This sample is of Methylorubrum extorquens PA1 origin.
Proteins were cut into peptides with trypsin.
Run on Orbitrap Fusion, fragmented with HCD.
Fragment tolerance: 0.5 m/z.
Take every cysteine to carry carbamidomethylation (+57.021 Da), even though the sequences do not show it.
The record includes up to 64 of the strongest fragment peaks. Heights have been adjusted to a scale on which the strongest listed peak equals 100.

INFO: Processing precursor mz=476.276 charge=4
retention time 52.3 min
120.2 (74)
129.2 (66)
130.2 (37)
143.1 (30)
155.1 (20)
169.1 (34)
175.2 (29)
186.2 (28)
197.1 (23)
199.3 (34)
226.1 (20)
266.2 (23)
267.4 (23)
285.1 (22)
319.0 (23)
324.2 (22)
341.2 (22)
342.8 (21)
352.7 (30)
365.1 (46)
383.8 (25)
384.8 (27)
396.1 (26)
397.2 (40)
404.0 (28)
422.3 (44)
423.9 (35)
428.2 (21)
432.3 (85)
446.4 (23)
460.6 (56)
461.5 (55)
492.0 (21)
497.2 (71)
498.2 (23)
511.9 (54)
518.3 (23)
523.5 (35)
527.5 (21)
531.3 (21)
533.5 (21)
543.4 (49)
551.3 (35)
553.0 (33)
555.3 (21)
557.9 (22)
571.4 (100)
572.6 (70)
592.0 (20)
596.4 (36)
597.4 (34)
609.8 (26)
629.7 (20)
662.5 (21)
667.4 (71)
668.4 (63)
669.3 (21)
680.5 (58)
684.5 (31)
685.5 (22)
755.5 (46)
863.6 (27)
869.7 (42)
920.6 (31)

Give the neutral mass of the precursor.
Multiplying (m/z − 1.00728) by 4 gives a neutral mass of 1901.075 Da.

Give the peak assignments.
y1 +R (175.2), y4 +HNA (497.2), y5 +V (596.4), y6 +A (667.4), y8 +PV (863.6), y9 +G (920.6), y9++ (460.6), b5 (571.4), b6 +L (684.5), b6++ (342.8), b7 +A (755.5), b8 +N (869.7), b9++ +L (492.0), a1 (129.2), a2 (226.1), imm(F) (120.2), y4 isotope (498.2)

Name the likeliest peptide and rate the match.
RPAVFLANLGPVAVHNAR (very strong)

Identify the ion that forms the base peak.
What appears at m/z 571.4 is b5, namely the first 5 residues (RPAVF), charge 1+.